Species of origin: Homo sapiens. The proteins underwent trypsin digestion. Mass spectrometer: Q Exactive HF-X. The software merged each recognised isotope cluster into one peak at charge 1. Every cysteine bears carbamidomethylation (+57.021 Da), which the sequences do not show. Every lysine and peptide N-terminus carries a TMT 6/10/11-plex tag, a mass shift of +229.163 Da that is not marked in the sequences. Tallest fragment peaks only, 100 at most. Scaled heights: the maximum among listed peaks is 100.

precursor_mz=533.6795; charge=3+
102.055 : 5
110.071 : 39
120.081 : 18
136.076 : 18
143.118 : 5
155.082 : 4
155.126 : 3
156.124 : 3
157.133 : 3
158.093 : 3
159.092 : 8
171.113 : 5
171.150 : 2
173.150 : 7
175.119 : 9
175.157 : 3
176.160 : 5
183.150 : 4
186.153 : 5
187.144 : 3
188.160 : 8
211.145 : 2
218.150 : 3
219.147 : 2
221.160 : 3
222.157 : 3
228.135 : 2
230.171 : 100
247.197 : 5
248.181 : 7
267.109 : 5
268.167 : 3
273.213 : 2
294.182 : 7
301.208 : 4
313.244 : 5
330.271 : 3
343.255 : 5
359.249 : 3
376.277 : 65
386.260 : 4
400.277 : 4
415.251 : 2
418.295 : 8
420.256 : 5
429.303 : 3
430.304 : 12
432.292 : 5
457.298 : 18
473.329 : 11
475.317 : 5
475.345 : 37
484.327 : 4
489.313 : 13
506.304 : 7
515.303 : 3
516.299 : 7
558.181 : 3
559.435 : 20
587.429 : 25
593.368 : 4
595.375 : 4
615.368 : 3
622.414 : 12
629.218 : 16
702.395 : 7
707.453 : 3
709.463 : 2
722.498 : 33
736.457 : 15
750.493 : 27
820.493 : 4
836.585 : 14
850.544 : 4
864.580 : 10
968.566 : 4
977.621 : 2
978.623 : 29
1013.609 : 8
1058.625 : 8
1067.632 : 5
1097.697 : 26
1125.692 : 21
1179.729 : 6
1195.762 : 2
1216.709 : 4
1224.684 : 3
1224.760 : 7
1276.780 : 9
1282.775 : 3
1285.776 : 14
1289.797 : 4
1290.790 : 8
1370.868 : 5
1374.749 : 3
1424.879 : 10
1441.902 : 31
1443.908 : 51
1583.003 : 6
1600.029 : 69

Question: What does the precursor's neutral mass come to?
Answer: 1598.017 Da, where the mass equals 3 times (m/z − 1.00728).

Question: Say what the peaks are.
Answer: y1+ at 376.277; y2+ at 475.345; y3+ at 622.414; y4+ at 736.457; b1+ at 587.429; b2+ at 750.493; b3++ at 432.292; b4+ at 977.621; b4++ at 489.313; y1-NH3+ at 359.249; a1+ at 559.435; a2+ at 722.498; imm. F at 120.081; imm. Y at 136.076; intact tag at 230.171

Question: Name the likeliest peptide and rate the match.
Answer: KYLNFVK (firm)